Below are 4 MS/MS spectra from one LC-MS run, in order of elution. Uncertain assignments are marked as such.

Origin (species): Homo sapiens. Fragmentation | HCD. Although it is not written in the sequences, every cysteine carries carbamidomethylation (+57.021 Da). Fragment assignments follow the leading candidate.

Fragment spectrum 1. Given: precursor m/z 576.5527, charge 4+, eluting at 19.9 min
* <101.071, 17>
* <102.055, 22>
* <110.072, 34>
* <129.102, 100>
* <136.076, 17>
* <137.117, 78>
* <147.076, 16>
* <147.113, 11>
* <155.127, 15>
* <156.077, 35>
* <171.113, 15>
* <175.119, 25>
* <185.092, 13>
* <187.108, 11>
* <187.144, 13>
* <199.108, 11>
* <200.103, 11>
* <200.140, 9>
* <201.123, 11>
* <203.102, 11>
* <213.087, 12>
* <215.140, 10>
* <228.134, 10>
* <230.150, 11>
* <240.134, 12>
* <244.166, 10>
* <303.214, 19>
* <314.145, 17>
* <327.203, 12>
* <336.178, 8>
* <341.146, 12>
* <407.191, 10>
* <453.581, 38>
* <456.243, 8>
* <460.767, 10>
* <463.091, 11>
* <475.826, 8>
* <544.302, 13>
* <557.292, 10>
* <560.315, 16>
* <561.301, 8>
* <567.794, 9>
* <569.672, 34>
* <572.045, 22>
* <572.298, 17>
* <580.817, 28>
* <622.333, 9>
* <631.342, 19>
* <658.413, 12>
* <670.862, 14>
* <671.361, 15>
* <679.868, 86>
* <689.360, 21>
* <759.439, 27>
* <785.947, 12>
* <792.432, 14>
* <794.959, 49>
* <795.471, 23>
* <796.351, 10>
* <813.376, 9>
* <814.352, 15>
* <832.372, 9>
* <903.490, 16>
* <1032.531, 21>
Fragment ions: 175.12: y1 +R, 303.21: y2 +K, 560.32: y4 +QE, 689.36: y5 +E, 903.49: y7 +TI, 1032.53: y8 +E, 580.82: y9^2 +K, 631.34: y10^2 +T, 679.87: y11^2 +P, 453.58: y11^3, 336.18: y5-H2O^2, 572.30: y9-NH3^2, 622.33: y10-H2O^2, 670.86: y11-H2O^2, 671.36: y11-NH3^2, 213.09: b2-H2O, 341.15: b3-H2O, 813.38: b7-H2O, 814.35: b7-NH3, 407.19: b7-H2O^2, 102.06: a1, 203.10: a2, 572.05: prec-NH3^4, 327.20: int. PTK, 456.24: int. PTKE, 557.29: int. PTKET, 101.07: imm Q
Call: ETQEKNTLPTKETIEQEKR with an M+1 precursor [75%] / ETQEKN(+0.98)TLPTKETIEQEKR [10%]
Either deamidation, or the instrument picked a heavier isotope.
Measured neutral mass: 2302.182 Da (M+1 peak)

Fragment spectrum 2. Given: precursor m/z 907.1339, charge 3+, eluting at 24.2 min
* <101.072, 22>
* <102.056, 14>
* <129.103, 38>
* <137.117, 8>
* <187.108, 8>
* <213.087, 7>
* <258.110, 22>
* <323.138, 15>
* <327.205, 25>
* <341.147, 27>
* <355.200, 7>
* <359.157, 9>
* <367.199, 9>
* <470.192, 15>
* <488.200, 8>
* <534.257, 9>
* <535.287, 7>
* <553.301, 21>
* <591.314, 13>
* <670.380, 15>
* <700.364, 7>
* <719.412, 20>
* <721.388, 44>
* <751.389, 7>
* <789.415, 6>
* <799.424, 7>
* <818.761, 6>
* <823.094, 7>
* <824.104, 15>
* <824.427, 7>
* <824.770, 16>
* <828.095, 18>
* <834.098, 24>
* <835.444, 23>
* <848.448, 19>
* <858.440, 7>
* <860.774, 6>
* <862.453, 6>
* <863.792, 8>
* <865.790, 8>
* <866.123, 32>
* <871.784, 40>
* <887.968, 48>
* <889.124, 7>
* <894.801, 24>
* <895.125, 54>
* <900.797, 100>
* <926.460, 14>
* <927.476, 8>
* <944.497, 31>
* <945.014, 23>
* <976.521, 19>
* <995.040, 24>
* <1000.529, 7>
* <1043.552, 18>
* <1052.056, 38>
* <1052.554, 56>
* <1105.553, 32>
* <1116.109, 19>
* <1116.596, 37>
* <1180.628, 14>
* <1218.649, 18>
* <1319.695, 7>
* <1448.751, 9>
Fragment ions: 591.31: y5, 719.41: y6 +K, 848.45: y7 +E, 976.52: y8 +Q, 1105.55: y9 +E, 1218.65: y10 +I, 1319.70: y11 +T, 1448.75: y12 +E, 887.97: y15^2 +PTK, 944.50: y16^2 +L, 995.04: y17^2 +T, 1052.06: y18^2 +N, 1116.11: y19^2 +K, 1180.63: y20^2 +E, 863.79: y22^3 +TQ, 359.16: b3 +ETQ, 488.20: b4 +E, 700.36: b12^2, 1043.55: y18-NH3^2, 213.09: b2-H2O, 341.15: b3-H2O, 470.19: b4-H2O, 926.46: b8-H2O, 927.48: b16-NH3^2, 102.06: a1, 900.80: prec-H2O^3, 258.11: int. QE, 327.21: int. PTK, 670.38: int. PTKETI, 101.07: imm Q, 1052.55: y18^2 M+1
Call: ETQEKNTLPTKETIEQEKRSEIS with an M+1 precursor [90%]
Calculated mass: 2717.3719 Da
Bond coverage: 15 of 22
Measured neutral mass: 2718.380 Da (M+1 peak)

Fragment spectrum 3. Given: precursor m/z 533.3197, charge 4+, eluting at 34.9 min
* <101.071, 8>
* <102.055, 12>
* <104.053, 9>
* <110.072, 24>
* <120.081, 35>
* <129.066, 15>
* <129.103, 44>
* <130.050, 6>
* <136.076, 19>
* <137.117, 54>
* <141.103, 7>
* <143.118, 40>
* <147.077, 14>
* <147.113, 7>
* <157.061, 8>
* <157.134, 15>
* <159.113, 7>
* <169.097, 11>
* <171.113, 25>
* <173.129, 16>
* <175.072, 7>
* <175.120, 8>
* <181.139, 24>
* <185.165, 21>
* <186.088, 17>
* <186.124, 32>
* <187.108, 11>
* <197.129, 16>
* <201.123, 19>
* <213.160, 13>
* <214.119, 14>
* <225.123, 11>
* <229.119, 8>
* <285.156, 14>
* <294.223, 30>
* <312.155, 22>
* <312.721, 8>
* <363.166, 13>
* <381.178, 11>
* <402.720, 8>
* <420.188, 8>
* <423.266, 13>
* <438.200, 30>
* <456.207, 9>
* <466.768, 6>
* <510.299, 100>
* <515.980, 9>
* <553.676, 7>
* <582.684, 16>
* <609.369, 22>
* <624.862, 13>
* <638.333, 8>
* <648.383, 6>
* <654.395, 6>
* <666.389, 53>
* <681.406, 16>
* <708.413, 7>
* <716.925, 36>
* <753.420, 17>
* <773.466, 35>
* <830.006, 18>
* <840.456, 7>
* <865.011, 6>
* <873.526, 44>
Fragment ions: 624.86: y10^2, 681.41: y11^2 +L, 716.93: y12^2 +A, 773.47: y13^2 +L, 515.98: y13^3, 830.01: y14^2 +L, 553.68: y14^3, 873.53: y15^2 +S, 582.68: y15^3, 171.11: b2 +VA, 285.16: b3 +N, 708.41: y12-NH3^2, 865.01: y15-NH3^2, 143.12: a2, 102.06: imm E, 136.08: imm Y
Call: VANVSLLALYKGKKERPRS with an M+1 precursor [90%]
Calculated mass: 2128.2481 Da
Bond coverage: 8 of 18
Measured neutral mass: 2129.250 Da (M+1 peak)

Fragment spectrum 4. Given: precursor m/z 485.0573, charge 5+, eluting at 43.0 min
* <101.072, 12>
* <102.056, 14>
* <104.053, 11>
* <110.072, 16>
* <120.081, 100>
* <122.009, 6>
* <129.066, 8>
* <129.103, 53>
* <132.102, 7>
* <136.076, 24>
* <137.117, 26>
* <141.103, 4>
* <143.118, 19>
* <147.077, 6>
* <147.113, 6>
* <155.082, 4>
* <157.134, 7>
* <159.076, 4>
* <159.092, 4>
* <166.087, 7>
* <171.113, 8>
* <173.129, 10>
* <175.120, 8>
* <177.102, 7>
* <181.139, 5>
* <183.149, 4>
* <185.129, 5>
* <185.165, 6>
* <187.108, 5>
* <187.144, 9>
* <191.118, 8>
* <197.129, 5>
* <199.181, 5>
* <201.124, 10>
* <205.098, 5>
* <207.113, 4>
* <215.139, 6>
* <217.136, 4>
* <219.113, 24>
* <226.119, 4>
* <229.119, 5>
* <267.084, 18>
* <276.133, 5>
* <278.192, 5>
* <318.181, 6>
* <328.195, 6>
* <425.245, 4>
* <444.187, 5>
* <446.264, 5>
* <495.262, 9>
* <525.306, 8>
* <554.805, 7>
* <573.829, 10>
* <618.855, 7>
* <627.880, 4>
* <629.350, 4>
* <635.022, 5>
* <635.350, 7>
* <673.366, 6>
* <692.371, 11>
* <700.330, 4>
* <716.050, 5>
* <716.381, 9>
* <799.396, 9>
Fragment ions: 147.08: y1 +Q, 425.25: y7^2, 525.31: y9^2 +SI, 573.83: y10^2 +P, 635.02: y17^3, 673.37: y18^3 +D, 692.37: y19^3 +G, 716.05: y20^3 +A, 129.07: b2 +AG, 276.13: b3 +F, 101.07: a2, 318.18: int. AVF, 110.07: imm H, 120.08: imm F, 635.35: y17^3 M+1, 716.38: y20^3 M+1
Call: AGFAGDDAPRAVFPSIVGRPRHQ [90%]
Calculated mass: 2420.2462 Da
Bond coverage: 9 of 22
Measured neutral mass: 2420.250 Da